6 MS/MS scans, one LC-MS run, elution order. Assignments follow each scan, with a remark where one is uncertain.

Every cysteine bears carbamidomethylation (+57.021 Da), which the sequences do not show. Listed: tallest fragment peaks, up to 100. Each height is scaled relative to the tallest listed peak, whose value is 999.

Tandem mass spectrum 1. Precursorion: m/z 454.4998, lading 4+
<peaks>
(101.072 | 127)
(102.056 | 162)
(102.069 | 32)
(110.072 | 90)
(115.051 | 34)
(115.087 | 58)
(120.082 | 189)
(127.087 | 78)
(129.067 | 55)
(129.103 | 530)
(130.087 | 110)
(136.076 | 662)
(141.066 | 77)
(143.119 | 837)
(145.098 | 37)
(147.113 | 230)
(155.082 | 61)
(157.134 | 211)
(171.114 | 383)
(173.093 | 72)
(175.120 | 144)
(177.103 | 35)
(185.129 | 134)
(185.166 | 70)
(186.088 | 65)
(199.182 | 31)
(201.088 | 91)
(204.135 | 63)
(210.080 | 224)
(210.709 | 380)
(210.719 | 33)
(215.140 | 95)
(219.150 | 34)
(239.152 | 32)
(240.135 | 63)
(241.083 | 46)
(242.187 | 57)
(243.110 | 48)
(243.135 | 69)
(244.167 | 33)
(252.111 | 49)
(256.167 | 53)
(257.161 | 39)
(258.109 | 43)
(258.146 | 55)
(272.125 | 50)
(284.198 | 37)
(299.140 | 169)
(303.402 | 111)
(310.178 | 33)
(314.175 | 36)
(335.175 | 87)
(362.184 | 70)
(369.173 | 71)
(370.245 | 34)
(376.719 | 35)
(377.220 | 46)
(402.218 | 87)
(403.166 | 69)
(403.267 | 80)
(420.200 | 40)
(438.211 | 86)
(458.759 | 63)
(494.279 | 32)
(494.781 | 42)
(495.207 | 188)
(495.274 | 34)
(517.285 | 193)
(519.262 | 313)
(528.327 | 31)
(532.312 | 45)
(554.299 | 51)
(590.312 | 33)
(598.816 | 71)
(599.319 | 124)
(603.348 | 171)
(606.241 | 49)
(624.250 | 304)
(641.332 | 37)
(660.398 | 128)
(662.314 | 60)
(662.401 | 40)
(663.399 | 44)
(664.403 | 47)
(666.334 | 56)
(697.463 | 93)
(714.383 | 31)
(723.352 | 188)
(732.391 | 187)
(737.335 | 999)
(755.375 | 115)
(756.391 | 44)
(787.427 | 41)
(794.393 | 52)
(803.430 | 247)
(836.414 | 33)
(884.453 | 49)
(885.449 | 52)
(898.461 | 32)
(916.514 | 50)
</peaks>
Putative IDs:
1. LKQEQEAALAEAEKQK via the M+1 peak (probable, 90%)
Mods: none; Observed mass: 1813.970 Da (M+1 peak)
Annotation: 101.072 Imm-Q | 102.056 Imm-E | 129.103 y1-H2O | 130.087 y1-NH3 | 147.113 y1 | 242.187 b2 | 257.161 y2-H2O | 258.146 y2-NH3 | 314.175 b5++ | 370.245 b3 | 402.218 y7++ | 403.267 y3 | 458.759 y8++ | 494.279 y9++ | 494.781 y9++ isotope | 532.312 y4 | 603.348 y5 | 714.383 y6-H2O | 732.391 y6 | 756.391 b6 | 803.430 y7 | 898.461 b8 | 916.514 y8

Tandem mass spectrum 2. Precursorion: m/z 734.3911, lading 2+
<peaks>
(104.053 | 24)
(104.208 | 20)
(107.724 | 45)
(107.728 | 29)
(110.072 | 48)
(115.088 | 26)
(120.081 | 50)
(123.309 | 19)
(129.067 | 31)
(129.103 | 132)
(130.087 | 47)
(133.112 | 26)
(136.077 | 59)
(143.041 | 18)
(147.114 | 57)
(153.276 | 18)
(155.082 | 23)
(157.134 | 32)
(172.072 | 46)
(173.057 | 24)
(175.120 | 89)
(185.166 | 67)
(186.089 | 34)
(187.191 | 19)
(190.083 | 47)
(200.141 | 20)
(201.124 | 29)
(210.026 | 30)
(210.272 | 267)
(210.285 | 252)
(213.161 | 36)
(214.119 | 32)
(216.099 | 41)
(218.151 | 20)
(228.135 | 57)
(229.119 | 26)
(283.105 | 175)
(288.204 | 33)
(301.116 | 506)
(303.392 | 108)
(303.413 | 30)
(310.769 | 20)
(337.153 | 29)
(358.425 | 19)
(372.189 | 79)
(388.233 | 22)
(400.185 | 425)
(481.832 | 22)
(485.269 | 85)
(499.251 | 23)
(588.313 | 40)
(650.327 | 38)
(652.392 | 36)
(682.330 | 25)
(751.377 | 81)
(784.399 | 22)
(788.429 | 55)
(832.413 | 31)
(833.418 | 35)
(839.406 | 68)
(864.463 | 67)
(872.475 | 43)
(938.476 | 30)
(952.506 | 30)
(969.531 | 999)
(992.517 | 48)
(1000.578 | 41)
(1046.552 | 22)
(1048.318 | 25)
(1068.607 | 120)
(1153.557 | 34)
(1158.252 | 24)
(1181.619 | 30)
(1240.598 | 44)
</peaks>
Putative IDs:
1. [Formyl]-SGQVVPGYGHAVLR (likely, 80%)
2. S[Formyl]GQVVPGYGHAVLR (unlikely, 5%)
Same sequence; the site is what is uncertain.
Observed mass: 1466.768 Da
Annotation (best match): 110.072 Imm-H | 136.077 Imm-Y | 155.082 int. PG | 173.057 b2 | 175.120 y1 | 185.166 int. VL-CO | 186.089 int. GQ | 200.141 int. QV-CO | 213.161 int. VL | 228.135 int. QV | 283.105 b3-H2O | 288.204 y2 | 301.116 b3 | 372.189 a4 | 400.185 b4 | 485.269 y9++ | 499.251 b5 | 652.392 y6 | 872.475 y8 | 952.506 y9-NH3 | 969.531 y9 | 1068.607 y10

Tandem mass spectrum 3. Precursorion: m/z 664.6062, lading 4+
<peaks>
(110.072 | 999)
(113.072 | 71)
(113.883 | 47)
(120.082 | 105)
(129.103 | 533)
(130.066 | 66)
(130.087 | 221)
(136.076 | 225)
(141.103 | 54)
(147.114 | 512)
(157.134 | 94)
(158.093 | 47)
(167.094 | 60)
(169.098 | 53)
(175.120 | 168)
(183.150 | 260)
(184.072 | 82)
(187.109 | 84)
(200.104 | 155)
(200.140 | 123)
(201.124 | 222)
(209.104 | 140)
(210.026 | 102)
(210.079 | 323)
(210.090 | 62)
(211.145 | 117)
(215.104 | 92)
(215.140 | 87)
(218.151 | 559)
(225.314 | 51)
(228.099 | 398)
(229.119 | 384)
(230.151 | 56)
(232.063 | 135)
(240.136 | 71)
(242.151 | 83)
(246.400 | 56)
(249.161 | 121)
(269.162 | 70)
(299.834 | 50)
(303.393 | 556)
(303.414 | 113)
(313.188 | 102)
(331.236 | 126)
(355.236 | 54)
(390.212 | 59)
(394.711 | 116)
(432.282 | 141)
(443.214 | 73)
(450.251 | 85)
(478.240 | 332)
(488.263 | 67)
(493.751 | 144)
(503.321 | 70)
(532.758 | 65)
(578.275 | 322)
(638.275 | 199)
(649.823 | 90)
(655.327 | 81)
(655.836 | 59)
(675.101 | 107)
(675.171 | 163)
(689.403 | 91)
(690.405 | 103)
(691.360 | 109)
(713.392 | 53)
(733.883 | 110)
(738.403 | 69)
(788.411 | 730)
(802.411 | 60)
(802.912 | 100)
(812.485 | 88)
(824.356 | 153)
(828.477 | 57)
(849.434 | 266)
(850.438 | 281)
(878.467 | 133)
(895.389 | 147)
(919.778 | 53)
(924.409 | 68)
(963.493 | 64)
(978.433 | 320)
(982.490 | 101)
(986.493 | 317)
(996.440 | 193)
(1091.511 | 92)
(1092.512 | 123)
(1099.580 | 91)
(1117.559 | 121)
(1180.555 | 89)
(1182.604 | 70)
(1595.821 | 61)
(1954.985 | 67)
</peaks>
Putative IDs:
1. LDVDPAKVNVHGGAVSIGHPIGMSGAR via the M+1 peak (probable, 90%)
Mods: none; Observed mass: 2654.396 Da (M+1 peak)
Annotation: 110.072 Imm-H | 158.093 y1-NH3 | 175.120 y1 | 201.124 a2 | 229.119 b2 | 313.188 int. VNV | 390.212 y4 | 394.711 y8++ | 443.214 b4 | 450.251 int. VNVH | 578.275 y6 | 691.360 y7 | 733.883 y16++ | 788.411 y8 | 802.411 y17++ | 802.912 y17++ isotope | 982.490 y10 | 1182.604 y12

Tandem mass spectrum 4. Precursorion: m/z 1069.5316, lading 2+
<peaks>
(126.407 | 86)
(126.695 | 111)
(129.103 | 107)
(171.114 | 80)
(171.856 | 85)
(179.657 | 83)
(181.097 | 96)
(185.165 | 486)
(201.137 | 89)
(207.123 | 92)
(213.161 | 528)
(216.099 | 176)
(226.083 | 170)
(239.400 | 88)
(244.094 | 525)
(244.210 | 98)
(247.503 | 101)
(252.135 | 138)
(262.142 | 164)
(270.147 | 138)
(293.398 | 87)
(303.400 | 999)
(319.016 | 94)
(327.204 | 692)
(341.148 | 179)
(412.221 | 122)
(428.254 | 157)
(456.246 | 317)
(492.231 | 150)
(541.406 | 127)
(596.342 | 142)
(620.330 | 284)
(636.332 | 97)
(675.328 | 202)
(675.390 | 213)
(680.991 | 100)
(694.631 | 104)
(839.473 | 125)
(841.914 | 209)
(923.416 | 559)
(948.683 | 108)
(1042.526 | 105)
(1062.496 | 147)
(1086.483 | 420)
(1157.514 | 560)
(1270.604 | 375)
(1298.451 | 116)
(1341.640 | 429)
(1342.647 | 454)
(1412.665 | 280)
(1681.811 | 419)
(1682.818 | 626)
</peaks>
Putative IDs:
1. VINEPTAAALAYGMDKTEDK via the M+1 peak (confident, 99%)
Mods: none; Observed mass: 2137.049 Da (M+1 peak)
Annotation: 129.103 y1-H2O | 185.165 a2 | 213.161 b2 | 216.099 int. NE-CO | 226.083 int. NE-H2O | 244.094 int. NE | 252.135 int. PTA-H2O | 262.142 y2 | 270.147 int. PTA | 327.204 b3 | 341.148 int. NEP | 412.221 int. PTAAA | 428.254 a4 | 456.246 b4 | 492.231 y4 | 620.330 y5 | 636.332 b6-H2O | 923.416 y8 | 1086.483 y9 | 1157.514 y10 | 1270.604 y11 | 1341.640 y12 | 1342.647 y12 isotope | 1412.665 y13 | 1681.811 y16 | 1682.818 y16 isotope

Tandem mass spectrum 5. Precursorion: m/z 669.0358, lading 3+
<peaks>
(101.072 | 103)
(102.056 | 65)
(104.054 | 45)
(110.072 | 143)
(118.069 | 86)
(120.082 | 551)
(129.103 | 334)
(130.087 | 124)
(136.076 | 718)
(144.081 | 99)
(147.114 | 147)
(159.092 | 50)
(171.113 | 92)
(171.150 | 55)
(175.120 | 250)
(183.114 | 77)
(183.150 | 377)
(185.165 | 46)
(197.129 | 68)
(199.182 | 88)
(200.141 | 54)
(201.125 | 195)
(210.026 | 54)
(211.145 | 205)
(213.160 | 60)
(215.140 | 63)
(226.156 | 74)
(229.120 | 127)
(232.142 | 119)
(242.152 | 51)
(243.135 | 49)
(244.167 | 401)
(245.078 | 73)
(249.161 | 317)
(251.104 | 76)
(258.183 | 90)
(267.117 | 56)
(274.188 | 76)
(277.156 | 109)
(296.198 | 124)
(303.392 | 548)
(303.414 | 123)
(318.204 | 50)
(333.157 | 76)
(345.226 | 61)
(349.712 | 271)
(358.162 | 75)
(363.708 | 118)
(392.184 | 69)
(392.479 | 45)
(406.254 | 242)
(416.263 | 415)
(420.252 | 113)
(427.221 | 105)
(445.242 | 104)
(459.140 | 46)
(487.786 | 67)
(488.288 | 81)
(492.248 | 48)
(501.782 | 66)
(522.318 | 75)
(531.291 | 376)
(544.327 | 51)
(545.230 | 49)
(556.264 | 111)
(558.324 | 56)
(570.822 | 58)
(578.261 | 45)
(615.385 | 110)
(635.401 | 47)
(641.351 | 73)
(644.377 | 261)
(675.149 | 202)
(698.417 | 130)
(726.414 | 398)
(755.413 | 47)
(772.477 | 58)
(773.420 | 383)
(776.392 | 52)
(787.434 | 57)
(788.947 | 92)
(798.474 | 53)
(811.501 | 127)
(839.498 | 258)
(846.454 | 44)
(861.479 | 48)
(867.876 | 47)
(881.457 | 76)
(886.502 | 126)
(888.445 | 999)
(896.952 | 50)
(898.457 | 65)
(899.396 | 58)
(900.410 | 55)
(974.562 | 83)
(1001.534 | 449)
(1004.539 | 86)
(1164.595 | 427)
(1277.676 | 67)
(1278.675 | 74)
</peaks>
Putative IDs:
1. KRAPCIIYIDEIDAIGR via the M+2 peak (confident, 99%)
Mods: only the fixed ones; Observed mass: 2004.086 Da (M+2 peak)
Annotation: 102.056 Imm-E | 136.076 Imm-Y | 175.120 y1 | 232.142 y2 | 242.152 int. AIG | 345.226 y3 | 358.162 int. IDE | 363.708 b6++ | 392.184 int. YID | 416.263 y4 | 420.252 b7++ | 501.782 b8++ | 531.291 y5 | 558.324 b9++ | 644.377 y6 | 698.417 a6 | 726.414 b6 | 755.413 y7-H2O | 773.420 y7 | 811.501 a7 | 839.498 b7 | 888.445 y8 | 1001.534 y9 | 1164.595 y10 | 1277.676 y11 | 1278.675 y11 isotope

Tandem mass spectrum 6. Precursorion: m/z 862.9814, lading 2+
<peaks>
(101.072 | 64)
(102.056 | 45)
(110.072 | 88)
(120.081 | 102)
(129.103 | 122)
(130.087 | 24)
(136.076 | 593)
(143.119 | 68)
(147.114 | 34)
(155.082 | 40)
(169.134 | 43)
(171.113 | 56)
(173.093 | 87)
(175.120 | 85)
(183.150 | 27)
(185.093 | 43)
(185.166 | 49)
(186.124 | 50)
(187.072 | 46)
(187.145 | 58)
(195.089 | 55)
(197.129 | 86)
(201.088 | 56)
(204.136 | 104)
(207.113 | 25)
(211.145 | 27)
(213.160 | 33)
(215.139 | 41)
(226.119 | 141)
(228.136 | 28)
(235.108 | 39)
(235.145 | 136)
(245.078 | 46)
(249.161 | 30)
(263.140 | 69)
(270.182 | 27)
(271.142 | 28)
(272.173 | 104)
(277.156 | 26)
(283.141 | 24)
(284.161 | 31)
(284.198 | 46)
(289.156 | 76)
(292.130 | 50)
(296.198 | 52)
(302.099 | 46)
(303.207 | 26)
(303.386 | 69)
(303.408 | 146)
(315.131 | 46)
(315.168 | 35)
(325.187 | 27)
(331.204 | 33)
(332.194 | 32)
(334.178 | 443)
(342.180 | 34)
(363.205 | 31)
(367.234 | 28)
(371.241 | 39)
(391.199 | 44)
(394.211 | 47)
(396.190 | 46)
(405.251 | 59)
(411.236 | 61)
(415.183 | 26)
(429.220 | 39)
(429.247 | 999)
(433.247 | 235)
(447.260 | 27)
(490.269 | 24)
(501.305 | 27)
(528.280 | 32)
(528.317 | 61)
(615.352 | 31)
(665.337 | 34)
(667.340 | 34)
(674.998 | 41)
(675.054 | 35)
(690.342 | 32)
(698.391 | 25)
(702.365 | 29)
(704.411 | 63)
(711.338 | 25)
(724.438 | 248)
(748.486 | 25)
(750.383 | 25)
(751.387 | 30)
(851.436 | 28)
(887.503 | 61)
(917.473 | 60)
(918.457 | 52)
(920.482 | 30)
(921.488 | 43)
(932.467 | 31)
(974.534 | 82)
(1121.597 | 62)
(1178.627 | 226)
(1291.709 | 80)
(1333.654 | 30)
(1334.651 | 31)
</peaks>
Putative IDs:
1. GIYVIGFSYPVVPQGK via the M+1 peak (confident, 99%)
Mods: none; Observed mass: 1723.948 Da (M+1 peak)
Annotation: 101.072 Imm-Q | 120.081 Imm-F | 129.103 y1-H2O | 130.087 y1-NH3 | 136.076 Imm-Y | 143.119 a2 | 147.114 y1 | 169.134 int. PV-CO | 171.113 b2 | 185.166 int. VI-CO | 186.124 y2-H2O | 197.129 int. PV | 204.136 y2 | 207.113 int. FS-CO | 213.160 int. VI | 226.119 int. PQ | 235.108 int. FS | 235.145 int. YV-CO | 249.161 int. IY-CO | 263.140 int. YV | 270.182 int. VIG | 277.156 int. IY | 283.141 int. PQG | 292.130 int. GFS | 296.198 int. PVV | 315.168 y3-NH3 | 325.187 int. VPQ | 332.194 y3 | 334.178 b3 | 405.251 a4 | 411.236 y4-H2O | 429.247 y4 | 433.247 b4 | 528.317 y5 | 724.438 y7 | 887.503 y8 | 974.534 y9 | 1121.597 y10 | 1178.627 y11 | 1291.709 y12

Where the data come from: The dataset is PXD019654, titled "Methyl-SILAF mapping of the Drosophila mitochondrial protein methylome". The sample was obtained from Drosophila melanogaster. The digestion used trypsin. Spectra were acquired by HCD fragmentation.